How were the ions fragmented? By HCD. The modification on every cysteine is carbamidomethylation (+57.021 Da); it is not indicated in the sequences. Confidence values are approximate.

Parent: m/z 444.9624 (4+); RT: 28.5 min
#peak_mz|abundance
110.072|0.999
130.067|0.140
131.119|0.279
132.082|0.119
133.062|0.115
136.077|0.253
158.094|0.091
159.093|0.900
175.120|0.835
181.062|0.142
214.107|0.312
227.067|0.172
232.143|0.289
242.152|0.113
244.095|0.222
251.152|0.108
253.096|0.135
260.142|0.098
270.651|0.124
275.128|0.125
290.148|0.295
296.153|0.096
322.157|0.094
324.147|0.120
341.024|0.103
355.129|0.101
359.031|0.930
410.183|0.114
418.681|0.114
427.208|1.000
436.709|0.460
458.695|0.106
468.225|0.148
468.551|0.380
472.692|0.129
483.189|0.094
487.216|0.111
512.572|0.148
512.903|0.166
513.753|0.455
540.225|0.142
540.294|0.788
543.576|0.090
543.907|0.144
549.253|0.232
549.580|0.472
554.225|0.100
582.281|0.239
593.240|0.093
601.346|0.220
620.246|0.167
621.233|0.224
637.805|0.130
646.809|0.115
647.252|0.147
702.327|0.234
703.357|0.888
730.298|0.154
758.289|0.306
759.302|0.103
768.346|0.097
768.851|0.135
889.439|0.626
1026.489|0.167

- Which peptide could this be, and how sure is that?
    LQDQEHHWYLHDR [0.99]

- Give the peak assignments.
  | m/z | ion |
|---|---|
| 427.21 | y_3 |
| 110.07 | Imm-H |
| 159.09 | Imm-W |
| 703.36 | y_5 |
| 175.12 | y_1 |
| 540.29 | y_4 |
| 889.44 | y_6 |
| 436.71 | y_6-NH3²⁺ |
| 513.75 | y_7²⁺ |
| 214.11 | y_3²⁺ |
| 290.15 | y_2 |
| 136.08 | Imm-Y |
| 582.28 | y_8²⁺ |
| 702.33 | y_10-NH3²⁺ |
| 244.10 | internal QD |
| 1026.49 | y_7 |
| 512.90 | y_11³⁺ iso1 |
| 512.57 | y_11³⁺ |
| 253.10 | internal HD |
| 768.85 | y_11²⁺ iso1 |
| 637.81 | y_9-H2O²⁺ |
| 275.13 | internal HH |
| 270.65 | y_4²⁺ |
| 324.15 | internal HW |
| 646.81 | y_9²⁺ |
| 410.18 | y_3-NH3 |
| 242.15 | b_2 |
| 487.22 | internal HWY |
| 251.15 | internal LH |
| 768.35 | y_11²⁺ |
| 296.15 | internal HW-CO |
| 158.09 | y_1-NH3 |

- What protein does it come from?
  Kallistatin (SERPINA4, P29622), residues 247 to 259.

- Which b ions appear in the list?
  b2.

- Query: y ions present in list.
  y1, y2, y3, y4, y5, y6, y7, y8, y9 and y11.

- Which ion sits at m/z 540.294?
  m/z 540.294 is assigned as y_4, that is, the last 4 residues (LHDR), charge 1+.